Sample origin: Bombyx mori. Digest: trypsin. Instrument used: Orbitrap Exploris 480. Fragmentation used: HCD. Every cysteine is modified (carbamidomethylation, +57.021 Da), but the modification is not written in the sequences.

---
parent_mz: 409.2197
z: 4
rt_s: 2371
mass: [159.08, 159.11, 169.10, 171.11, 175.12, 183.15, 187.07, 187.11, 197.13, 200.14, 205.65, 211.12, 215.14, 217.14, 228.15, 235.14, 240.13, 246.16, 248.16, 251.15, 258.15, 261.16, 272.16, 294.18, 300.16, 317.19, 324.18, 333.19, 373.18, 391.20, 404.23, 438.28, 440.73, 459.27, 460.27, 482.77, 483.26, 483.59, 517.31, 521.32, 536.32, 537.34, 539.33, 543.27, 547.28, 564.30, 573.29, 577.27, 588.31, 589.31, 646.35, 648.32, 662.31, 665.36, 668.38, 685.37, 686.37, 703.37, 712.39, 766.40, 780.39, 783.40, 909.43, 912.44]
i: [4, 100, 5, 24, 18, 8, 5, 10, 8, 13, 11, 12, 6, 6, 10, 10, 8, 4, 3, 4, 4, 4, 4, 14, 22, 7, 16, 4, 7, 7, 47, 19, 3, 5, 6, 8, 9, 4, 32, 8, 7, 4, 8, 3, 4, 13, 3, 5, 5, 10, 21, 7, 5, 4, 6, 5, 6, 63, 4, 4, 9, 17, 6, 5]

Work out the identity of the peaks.
y2 = 294.18, y4 = 536.32, y5 = 665.36, y5++ = 333.19, y6 = 780.39, y7 = 909.43, y12+++ = 483.26, b2 = 187.11, b3 = 258.15, y3-NH3 = 391.20, y5-H2O++ = 324.18, b2-H2O = 169.10, b3-H2O = 240.13, a2 = 159.11, int ARPI = 438.28

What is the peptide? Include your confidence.
SVARPITEDEKNFK
Estimated confidence: near certain, 99%
Competing matches: none in contention

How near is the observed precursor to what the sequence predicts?
Using the theoretical m/z of 409.2191, one obtains an error of +1.6 ppm.

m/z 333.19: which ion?
The signal at m/z 333.19 corresponds to y5++, namely the last 5 residues (EKNFK), charge 2+.

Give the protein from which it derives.
60S ribosomal protein L13 (RpL13, Q5UAS6), residues 162 to 175.

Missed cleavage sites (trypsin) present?
1, namely after K11.